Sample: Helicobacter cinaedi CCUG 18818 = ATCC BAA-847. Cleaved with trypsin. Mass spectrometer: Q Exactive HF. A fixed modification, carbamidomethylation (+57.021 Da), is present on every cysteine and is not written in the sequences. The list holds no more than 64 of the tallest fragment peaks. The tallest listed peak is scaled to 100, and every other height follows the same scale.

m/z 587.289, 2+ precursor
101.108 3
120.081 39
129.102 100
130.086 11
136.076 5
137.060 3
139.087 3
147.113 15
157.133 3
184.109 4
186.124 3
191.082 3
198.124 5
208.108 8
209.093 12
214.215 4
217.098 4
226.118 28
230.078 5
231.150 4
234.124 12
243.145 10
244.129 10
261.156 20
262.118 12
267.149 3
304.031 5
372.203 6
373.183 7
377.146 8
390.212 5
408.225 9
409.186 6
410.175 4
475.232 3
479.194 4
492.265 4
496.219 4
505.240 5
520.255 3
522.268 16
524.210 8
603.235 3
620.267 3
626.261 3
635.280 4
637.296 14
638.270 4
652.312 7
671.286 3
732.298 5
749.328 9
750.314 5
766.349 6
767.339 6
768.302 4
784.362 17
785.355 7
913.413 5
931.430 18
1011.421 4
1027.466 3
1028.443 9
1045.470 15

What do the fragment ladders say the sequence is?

A neutral mass of 1172.563 Da follows from the precursor at m/z 587.289 with charge 2+.

y series, read from the C-terminus, starting from water plus a proton (19.018):
y1 147.113: +128.095 = K
y2 261.156: +114.043 = N
y3 408.225: +147.069 = F
y4 522.268: +114.043 = N
y5 637.296: +115.028 = D
y6 784.362: +147.066 = F
y7 931.430: +147.068 = F
y8 1045.470: +114.040 = N
Last y -> MH+ (whole peptide): 128.10 = K

b ions in order from the N-terminus, measured from a proton (1.007):
b2 243.145: +242.138 = a gap that could be E + L/I, or K + N
b3 390.212: +147.067 = F
b5 652.312: +262.100 = a gap that could be D + F, or M + M
b6 766.349: +114.037 = N
b7 913.413: +147.064 = F
b8 1027.466: +114.053 = N
Step from the final b ion to the whole peptide (MH+ - H2O): 128.09 = K

matched_peptide = KNFFDNFNK; calculated_mass = 1172.561 Da.

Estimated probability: 99%
Fragment assignments:
m/z 101.108: a1
m/z 120.081: imm. F
m/z 129.102: y1-H2O
m/z 130.086: y1-NH3
m/z 147.113: y1
m/z 226.118: b2-NH3
m/z 230.078: internal-DN
m/z 234.124: internal-NF-CO
m/z 243.145: b2
m/z 244.129: y2-NH3
m/z 261.156: y2
m/z 262.118: internal-NF
m/z 372.203: b3-H2O
m/z 373.183: b3-NH3
m/z 377.146: internal-FDN
m/z 390.212: b3
m/z 408.225: y3
m/z 409.186: internal-NFF
m/z 410.175: internal-FFD
m/z 505.240: y4-NH3
m/z 520.255: b4-NH3
m/z 522.268: y4
m/z 620.267: y5-NH3
m/z 635.280: b5-NH3
m/z 637.296: y5
m/z 652.312: b5
m/z 749.328: b6-NH3
m/z 766.349: b6
m/z 767.339: y6-NH3
m/z 784.362: y6
m/z 913.413: b7
m/z 931.430: y7
m/z 1027.466: b8
m/z 1028.443: y8-NH3
m/z 1045.470: y8